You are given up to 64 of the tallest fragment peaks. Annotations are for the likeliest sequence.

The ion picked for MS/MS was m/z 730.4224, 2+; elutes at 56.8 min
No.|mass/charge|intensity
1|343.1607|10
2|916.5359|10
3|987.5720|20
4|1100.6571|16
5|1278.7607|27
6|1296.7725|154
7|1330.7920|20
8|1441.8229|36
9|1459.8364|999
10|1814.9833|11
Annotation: 1330.7920: y11+ | 343.1607: b3+ +ENV | 1278.7607: b11+ | 916.5359: y7-NH3+ | 987.5720: y8-NH3+ | 1100.6571: y9-NH3+ | 1459.8364: precursor+
Shortlist:
  ENVLAVIRNIRY [0.90]
Calculated mass: 1458.8307 Da
Matched intensity: 85%
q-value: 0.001
Order taken from the database: N2-V3, L4-R11

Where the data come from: The sample was prepared from Homo sapiens. Recorded for this sample: strain: C1R.B*07:02; material: B-lymphoblastoid cells; genotype: transfected with HLA-B*07:02; treatment: uninfected; extract: HLA class I peptides immunopurified with W6/32 antibody; fraction: pool 7. The spectra come from peptides that were not subjected to protease digestion. Instrument of acquisition: Q Exactive.